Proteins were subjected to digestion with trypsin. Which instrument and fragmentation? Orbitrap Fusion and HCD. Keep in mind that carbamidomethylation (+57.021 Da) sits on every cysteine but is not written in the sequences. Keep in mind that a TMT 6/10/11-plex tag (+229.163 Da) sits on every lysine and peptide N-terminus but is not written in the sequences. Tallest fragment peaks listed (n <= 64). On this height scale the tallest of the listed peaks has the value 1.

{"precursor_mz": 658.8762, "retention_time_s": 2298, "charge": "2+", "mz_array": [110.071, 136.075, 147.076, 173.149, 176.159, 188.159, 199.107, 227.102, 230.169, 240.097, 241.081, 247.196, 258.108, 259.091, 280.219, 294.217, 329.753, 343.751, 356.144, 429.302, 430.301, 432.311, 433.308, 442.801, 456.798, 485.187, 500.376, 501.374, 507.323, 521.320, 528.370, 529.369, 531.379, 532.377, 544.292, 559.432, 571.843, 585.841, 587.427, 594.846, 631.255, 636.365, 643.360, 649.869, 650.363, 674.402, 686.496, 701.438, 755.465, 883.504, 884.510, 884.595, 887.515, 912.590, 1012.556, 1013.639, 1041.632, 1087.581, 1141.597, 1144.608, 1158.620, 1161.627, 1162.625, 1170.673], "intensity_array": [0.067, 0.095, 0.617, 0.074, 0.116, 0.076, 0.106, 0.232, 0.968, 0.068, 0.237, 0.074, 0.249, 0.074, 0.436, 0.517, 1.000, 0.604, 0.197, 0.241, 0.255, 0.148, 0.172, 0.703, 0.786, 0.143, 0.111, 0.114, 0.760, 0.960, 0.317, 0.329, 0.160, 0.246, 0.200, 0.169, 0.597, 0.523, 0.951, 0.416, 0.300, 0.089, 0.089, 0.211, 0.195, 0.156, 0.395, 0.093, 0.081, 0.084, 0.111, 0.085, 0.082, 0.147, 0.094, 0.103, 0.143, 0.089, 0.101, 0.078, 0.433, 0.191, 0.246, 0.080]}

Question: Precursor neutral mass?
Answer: Evaluating 2 × (m/z − 1.00728) gives 1315.738 Da.

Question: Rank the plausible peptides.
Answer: KVPEEEQ
Estimated confidence: 95%

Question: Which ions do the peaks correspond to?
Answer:
m/z 230.169: whole tag
m/z 521.320: b5++
m/z 587.427: b1
m/z 456.798: b4++
m/z 147.076: y1
m/z 585.841: b6++
m/z 686.496: b2
m/z 631.255: y5
m/z 258.108: y2-H2O
m/z 649.869: prec-H2O++
m/z 356.144: internal-PEE
m/z 650.363: prec-NH3++
m/z 559.432: a1
m/z 912.590: b4
m/z 485.187: internal-PEEE
m/z 1041.632: b5
m/z 1013.639: a5
m/z 884.595: a4
m/z 1170.673: b6
m/z 259.091: y2-NH3